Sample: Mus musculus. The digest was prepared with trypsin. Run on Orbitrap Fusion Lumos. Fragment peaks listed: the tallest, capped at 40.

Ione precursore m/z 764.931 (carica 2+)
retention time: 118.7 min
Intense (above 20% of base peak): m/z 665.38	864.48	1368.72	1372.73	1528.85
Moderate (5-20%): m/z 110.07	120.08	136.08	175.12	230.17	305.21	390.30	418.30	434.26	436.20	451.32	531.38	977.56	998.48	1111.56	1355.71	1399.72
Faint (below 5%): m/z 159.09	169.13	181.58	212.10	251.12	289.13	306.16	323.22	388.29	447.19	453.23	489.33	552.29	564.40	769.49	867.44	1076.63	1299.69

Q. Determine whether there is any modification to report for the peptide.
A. Modified: yes (a TMTpro tag on the N-terminus).

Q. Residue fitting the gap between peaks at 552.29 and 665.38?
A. The interval measures 113.09 and matches leucine or isoleucine (L/I), residue mass 113.08.

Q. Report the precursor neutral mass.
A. 1527.847 Da; that is (m/z − 1.00728) times 2.

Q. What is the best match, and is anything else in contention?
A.
- [TMTpro]-LLMSDIVFMR: near certain, 99%

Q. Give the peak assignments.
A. y_5 = 665.38 | b_5 = 864.48 | parent = 1528.85 | b_1 = 418.30 | y_1 = 175.12 | F immonium = 120.08 | b_2 = 531.38 | tag ion = 305.21 | b_6 = 977.56 | y_9 = 1111.56 | a_1 = 390.30 | y_8 = 998.48 | y_3-NH3 = 436.20 | LMSD internal = 447.19 | y_2 = 306.16 | y_3 = 453.23 | y_2-NH3 = 289.13 | y_7 = 867.44 | y_4 = 552.29 | b_7 = 1076.63